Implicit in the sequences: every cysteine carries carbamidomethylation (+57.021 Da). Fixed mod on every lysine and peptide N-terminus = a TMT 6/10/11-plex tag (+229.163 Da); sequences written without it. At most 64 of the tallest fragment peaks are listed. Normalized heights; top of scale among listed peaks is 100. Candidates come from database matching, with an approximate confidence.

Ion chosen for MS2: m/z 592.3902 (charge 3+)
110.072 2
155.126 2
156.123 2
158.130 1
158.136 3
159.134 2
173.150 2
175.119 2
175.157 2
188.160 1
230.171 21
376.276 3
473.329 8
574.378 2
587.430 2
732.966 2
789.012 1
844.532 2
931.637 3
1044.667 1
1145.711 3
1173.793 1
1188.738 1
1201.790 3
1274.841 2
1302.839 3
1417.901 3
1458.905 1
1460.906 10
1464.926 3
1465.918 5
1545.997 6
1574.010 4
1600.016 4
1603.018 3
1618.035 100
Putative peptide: KQEKTPK
Conf.: 90%
PTMs: only the fixed ones; Elemental formula: C69[13C]16H147N15[15N]4O20; Monoisotopic mass: 1774.1488 Da; Precursor error: -0.0 ppm; Matched intensity: 24%; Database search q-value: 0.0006; Observed mass: 1774.149 Da
Interpreted peaks:
230.171,whole tag
473.329,y2
1201.790,b4
931.637,y4
1302.839,b5
376.276,y1
1274.841,a5
587.430,b1
574.378,y3
844.532,b3
1188.738,y6
1173.793,a4

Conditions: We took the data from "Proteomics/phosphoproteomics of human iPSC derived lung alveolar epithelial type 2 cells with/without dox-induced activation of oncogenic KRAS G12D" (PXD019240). The biological material was derived from Homo sapiens. Sample details: strain: iPSC line with NKX2-1 GFP and SFTPC tdTomato reporters; material: iPSC-derived alveolar epithelial type 2 cells; genotype: doxycycline-inducible KRAS G12D in AAVS1; extract: whole proteome; tmt mix: doxycycline vs vehicle. Protease used: trypsin. For these measurements the instrument was Q Exactive HF-X. Fragment m/z values are singly charged equivalents where a charge could be assigned, and as recorded otherwise.